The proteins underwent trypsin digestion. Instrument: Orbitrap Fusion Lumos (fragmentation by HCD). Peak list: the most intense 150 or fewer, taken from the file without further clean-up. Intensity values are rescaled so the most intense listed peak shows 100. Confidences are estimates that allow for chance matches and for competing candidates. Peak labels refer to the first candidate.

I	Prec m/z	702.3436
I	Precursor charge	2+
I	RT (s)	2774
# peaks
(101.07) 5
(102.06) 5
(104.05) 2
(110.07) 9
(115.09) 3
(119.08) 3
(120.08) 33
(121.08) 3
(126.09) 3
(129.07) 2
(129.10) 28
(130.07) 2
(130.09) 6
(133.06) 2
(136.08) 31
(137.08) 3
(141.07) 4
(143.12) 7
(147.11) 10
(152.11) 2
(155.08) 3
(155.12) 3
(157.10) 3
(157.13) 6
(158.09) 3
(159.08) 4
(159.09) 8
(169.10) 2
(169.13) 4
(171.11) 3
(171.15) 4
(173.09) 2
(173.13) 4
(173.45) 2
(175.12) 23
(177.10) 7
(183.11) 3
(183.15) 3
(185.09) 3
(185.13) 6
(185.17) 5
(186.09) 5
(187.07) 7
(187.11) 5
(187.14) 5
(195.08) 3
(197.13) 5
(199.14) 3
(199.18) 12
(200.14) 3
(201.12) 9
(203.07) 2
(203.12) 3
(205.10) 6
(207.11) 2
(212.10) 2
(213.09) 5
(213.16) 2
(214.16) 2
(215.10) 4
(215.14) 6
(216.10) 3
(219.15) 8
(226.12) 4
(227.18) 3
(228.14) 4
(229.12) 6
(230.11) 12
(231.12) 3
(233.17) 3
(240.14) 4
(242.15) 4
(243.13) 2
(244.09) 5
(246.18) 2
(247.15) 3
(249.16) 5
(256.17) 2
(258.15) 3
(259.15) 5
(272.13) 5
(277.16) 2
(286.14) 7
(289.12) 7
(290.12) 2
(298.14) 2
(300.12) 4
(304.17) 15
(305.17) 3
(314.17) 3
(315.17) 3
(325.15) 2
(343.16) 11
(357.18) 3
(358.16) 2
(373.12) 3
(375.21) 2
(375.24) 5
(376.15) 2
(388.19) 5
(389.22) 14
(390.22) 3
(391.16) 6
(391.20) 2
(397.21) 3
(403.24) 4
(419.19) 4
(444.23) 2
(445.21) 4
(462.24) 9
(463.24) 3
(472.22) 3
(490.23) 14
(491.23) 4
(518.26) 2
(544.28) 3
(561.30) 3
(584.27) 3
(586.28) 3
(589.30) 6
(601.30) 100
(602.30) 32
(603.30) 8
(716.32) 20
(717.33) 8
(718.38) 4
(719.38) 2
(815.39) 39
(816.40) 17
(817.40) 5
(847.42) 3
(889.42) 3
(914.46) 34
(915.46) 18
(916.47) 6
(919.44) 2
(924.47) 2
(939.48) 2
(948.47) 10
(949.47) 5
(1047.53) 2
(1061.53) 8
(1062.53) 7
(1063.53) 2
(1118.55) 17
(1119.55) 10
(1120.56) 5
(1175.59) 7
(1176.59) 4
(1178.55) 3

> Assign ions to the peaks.
ion	m/z
y1	175.12
y3	389.22
y5	601.30
y6	716.32
y7	815.39
y8	914.46
y9	1061.53
y10	1118.55
b2	187.07
b3	286.14
b4	343.16
b5	490.23
b6	589.30
y1-NH3	158.09
y5-NH3	584.27
b4-H2O	325.15
b5-H2O	472.22
a2	159.08
a3	258.15
a4	315.17
a5	462.24
a6	561.30
VG-CO internal	129.10
VG internal	157.10
VV-CO internal	171.15
GF-CO internal	177.10
DP-CO internal	185.09
DV-CO internal	187.11
VV internal	199.14
GF internal	205.10
DP internal	213.09
DV internal	215.10
FV-CO internal	219.15
FV internal	247.15
DVG internal	272.13
VGF internal	304.17
VVD internal	314.17
VGFV internal	403.24
DVGF internal	419.19
immonium F	120.08
immonium F M+1	121.08
VGF internal M+1	305.17
y3 M+1	390.22
a5 M+1	463.24
b5 M+1	491.23
y5 M+1	602.30
y5 M+2	603.30
y6 M+1	717.33
y7 M+1	816.40
y7 M+2	817.40
y8 M+1	915.46
y8 M+2	916.47
y9 M+1	1062.53
y9 M+2	1063.53
y10 M+1	1119.55
y10 M+2	1120.56

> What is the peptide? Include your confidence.
ADVGFVVDPDVDR (prob. 99%)